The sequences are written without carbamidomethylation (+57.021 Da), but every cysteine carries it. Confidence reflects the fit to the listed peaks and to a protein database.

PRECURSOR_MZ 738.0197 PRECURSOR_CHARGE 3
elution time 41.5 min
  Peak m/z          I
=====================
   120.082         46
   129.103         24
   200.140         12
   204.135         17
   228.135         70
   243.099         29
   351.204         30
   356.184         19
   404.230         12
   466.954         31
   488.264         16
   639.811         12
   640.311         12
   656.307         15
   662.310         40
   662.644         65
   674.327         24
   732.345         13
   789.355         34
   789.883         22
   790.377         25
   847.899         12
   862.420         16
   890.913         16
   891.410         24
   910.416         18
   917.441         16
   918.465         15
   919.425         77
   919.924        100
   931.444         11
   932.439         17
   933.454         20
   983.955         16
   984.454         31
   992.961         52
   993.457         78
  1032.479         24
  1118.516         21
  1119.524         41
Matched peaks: 120.082 [immonium F] | 129.103 [y1-H2O] | 200.140 [a3] | 204.135 [y2] | 228.135 [b3] | 351.204 [y3] | 488.264 [y4] | 639.811 [y11++] | 640.311 [y11++ M+1] | 662.310 [y18+++] | 662.644 [y18+++ M+1] | 674.327 [y6] | 732.345 [parent-NH3+++] | 789.355 [y7] | 789.883 [y14++] | 890.913 [y16++] | 891.410 [y16++ M+1] | 910.416 [y17-H2O++] | 919.425 [y17++] | 919.924 [y17++ M+1] | 983.955 [y18-H2O++] | 984.454 [y18-NH3++] | 992.961 [y18++] | 993.457 [y18++ M+1] | 1032.479 [y9]
Leading candidate: GGIFGSDGKDFVDKDGEHFGK (99%)
Elemental formula: C98H142N26O33; Calculated mass: 2211.0233 Da; Precursor error: +6.3 ppm; Matched intensity: 74%; Protein match: HSPB1-associated protein 1 (HSPBAP1, Q96EW2); Protein positions: 407-427; Taxon: Homo sapiens; Order taken from the database: G1-I3, S6-D7, G8-D10, F11-V12, D13-K14, G16-E17, G20-K21

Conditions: Origin (species): Homo sapiens. enzyme=trypsin. Note that fragmentation was by HCD.